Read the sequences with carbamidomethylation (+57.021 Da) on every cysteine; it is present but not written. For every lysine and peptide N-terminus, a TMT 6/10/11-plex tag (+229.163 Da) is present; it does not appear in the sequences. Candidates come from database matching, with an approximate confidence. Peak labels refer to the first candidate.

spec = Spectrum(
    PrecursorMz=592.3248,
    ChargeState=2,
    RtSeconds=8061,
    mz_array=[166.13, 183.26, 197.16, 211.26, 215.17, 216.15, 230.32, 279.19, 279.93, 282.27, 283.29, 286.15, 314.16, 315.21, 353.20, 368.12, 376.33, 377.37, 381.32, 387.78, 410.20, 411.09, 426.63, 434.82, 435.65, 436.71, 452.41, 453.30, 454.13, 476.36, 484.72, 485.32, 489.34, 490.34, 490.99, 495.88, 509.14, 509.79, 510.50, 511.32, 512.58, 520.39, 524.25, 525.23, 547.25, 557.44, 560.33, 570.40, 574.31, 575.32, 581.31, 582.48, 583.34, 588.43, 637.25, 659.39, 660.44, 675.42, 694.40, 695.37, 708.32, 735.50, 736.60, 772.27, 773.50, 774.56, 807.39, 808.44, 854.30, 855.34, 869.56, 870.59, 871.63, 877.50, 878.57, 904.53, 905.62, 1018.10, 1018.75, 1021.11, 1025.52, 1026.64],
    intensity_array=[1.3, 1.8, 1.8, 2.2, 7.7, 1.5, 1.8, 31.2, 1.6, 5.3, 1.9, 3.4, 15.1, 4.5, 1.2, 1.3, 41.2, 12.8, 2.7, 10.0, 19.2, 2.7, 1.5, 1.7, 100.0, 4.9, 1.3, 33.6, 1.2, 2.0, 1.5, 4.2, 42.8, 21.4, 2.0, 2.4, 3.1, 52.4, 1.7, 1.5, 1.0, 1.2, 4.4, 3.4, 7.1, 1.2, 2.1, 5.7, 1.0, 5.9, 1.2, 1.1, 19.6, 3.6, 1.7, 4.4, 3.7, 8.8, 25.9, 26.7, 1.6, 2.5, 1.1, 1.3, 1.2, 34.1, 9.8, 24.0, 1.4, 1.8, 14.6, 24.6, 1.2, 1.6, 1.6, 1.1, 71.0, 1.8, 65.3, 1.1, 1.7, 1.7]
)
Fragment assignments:
y2 +IM(ox): 279.19
y3 +M: 410.20
y4 +V: 509.14
y7 +VAQ: 807.39
b2 +FV: 476.36
b3 +A: 547.25
b4 +Q: 675.42
b5 +V: 774.56
b6 +M: 905.62
b7 +I: 1018.75
p-H2O++: 583.34
y3 isotope: 411.09
Proposed sequence: FVAQVMIM(ox)
ID confidence: secure
Modifications: oxidation on M8 | Theoretical neutral mass: 1182.6344 Da | Precursor error: +0.6 ppm | Bonds covered: 7 of 7 | Observed mass: 1182.635 Da

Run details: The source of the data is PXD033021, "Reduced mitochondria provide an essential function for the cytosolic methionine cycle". The sample under study is from Paratrimastix pyriformis. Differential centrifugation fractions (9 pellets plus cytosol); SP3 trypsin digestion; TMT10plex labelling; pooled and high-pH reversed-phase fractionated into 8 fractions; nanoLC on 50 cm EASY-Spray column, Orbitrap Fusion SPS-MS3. Conditions of this sample: material: cells; tmt channels: differential centrifugation subcellular fractions (LOPIT). The digest was prepared with trypsin. Instrument: Orbitrap Fusion, CID. MS2 resolution: low (0.5 m/z tolerance).